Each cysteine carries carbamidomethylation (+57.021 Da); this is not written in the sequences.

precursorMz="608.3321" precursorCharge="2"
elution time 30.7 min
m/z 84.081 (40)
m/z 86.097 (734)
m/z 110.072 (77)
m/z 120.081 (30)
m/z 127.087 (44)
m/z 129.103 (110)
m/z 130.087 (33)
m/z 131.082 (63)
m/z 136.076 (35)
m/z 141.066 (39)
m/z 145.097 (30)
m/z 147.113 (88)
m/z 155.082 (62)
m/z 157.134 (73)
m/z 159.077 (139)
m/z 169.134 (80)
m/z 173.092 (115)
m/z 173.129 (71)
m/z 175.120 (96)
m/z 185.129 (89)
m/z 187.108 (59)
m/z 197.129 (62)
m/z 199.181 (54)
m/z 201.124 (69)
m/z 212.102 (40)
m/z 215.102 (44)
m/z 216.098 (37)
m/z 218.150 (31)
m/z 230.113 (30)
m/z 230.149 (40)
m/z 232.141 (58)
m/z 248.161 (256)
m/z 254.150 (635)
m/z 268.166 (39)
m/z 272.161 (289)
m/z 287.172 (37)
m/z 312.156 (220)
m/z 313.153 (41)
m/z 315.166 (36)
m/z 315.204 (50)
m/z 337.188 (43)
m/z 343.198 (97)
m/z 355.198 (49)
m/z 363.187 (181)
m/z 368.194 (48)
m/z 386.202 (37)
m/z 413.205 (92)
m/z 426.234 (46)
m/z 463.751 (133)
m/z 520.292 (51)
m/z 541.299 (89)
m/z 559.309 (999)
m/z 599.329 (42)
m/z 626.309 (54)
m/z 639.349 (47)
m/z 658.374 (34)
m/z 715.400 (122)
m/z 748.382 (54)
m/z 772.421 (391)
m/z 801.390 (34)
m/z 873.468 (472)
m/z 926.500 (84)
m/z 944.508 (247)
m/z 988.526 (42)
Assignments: {"147.113": "y_1 +K", "248.161": "y_2 +T", "363.187": "y_3 +D", "559.309": "y_5 +PV", "658.374": "y_6 +V", "715.400": "y_7 +G", "772.421": "y_8 +G", "873.468": "y_9 +T", "944.508": "y_10 +A", "159.077": "b_2 +AS", "272.161": "b_3 +L", "343.198": "b_4 +A", "129.103": "y_1-18", "130.087": "y_1-17", "230.149": "y_2-18", "541.299": "y_5-18", "926.500": "y_10-18", "463.751": "y_10-18^2", "520.292": "y_11-18^2", "141.066": "b_2-18", "254.150": "b_3-18", "426.234": "b_5-18", "639.349": "b_8-18", "131.082": "a_2", "315.204": "a_4", "599.329": "parent-18^2", "145.097": "int. AT-28", "155.082": "int. AT-18", "157.134": "int. LA-28", "169.134": "int. VP-28", "173.092": "int. AT", "173.129": "int. SL-28", "185.129": "int. LA", "187.108": "int. VD-28", "197.129": "int. VP", "201.124": "int. SL", "212.102": "int. ATG-18", "215.102": "int. VD", "216.098": "int. TGG", "230.113": "int. ATG", "312.156": "int. PVD", "315.166": "int. TGGV", "413.205": "int. PVDT", "84.081": "imm. K-17", "86.097": "imm. L/I"}
Sequence: ASLATGGVPVDTK
Posterior probability: 0.99
Other contenders: none in contention
Formula: C52H90N14O19
Precursor error: -0.8 ppm
Backbone bonds with an ion: 10 of 12
Protein match: VWA domain-containing protein (FRAAL1933, Q0RPF0)
Location: 283-295
Precursor neutral mass: 1214.650 Da

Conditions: In terms of species, the sample is from Frankia alni ACN14a. Conditions of this sample: strain: ACN14a. Protease for the digest: trypsin. Source instrument: Q Exactive.